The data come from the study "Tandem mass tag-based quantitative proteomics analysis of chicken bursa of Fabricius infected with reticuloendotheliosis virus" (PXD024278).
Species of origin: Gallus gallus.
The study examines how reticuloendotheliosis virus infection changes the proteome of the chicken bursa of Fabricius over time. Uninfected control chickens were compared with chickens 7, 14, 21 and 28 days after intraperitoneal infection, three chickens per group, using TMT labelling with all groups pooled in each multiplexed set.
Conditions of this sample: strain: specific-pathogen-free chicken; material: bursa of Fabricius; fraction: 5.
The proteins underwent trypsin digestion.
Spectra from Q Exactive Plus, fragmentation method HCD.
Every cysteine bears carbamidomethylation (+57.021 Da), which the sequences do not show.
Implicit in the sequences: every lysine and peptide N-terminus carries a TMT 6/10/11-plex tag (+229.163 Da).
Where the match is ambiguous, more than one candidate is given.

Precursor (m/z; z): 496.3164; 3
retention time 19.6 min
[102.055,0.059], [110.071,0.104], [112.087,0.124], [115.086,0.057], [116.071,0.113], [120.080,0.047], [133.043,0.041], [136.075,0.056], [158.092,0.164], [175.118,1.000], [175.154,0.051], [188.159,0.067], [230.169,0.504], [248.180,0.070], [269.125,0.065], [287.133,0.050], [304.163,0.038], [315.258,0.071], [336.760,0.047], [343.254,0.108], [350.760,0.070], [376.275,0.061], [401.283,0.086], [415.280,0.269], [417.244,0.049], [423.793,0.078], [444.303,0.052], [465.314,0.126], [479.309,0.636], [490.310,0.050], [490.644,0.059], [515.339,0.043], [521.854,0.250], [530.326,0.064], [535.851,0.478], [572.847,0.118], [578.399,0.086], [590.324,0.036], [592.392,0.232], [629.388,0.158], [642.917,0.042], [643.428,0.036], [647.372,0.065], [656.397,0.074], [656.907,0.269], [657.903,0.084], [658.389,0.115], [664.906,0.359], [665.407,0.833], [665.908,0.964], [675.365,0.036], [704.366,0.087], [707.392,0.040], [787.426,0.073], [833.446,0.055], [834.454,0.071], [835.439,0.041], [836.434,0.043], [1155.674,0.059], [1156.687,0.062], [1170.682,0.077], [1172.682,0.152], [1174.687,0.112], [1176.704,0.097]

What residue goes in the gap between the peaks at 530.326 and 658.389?
Peak-to-peak difference 128.063; matches glutamine (Q), residue mass 128.059.

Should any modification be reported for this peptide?
Nope.

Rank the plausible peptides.
LKEQLLER (confidence 99%)

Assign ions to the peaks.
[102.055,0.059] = immonium E, [110.071,0.104] = unknown, [112.087,0.124] = immonium R-NH3, [115.086,0.057] = unknown, [116.071,0.113] = unknown, [120.080,0.047] = unknown, [133.043,0.041] = unknown, [136.075,0.056] = unknown, [158.092,0.164] = y_1-NH3, [175.118,1.000] = y_1, [175.154,0.051] = unknown, [188.159,0.067] = unknown, [230.169,0.504] = whole tag, [248.180,0.070] = unknown, [269.125,0.065] = unknown, [287.133,0.050] = y_2-NH3, [304.163,0.038] = y_2, [315.258,0.071] = a_1, [336.760,0.047] = unknown, [343.254,0.108] = b_1, [350.760,0.070] = b_2²⁺, [376.275,0.061] = unknown, [401.283,0.086] = unknown, [415.280,0.269] = b_3²⁺, [417.244,0.049] = y_3, [423.793,0.078] = unknown, [444.303,0.052] = unknown, [465.314,0.126] = unknown, [479.309,0.636] = b_4²⁺, [490.310,0.050] = precursor-H2O³⁺, [490.644,0.059] = precursor-NH3³⁺, [515.339,0.043] = unknown, [521.854,0.250] = unknown, [530.326,0.064] = y_4, [535.851,0.478] = b_5²⁺, [572.847,0.118] = y_7²⁺, [578.399,0.086] = unknown, [590.324,0.036] = unknown, [592.392,0.232] = b_6²⁺, [629.388,0.158] = unknown, [642.917,0.042] = unknown, [643.428,0.036] = unknown, [647.372,0.065] = unknown, [656.397,0.074] = unknown, [656.907,0.269] = b_7²⁺, [657.903,0.084] = unknown, [658.389,0.115] = y_5, [664.906,0.359] = unknown, [665.407,0.833] = unknown, [665.908,0.964] = unknown, [675.365,0.036] = unknown, [704.366,0.087] = unknown, [707.392,0.040] = unknown, [787.426,0.073] = y_6, [833.446,0.055] = unknown, [834.454,0.071] = unknown, [835.439,0.041] = unknown, [836.434,0.043] = unknown, [1155.674,0.059] = unknown, [1156.687,0.062] = unknown, [1170.682,0.077] = unknown, [1172.682,0.152] = unknown, [1174.687,0.112] = unknown, [1176.704,0.097] = unknown

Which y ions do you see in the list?
y1, y2, y3, y4, y5, y6 and y7.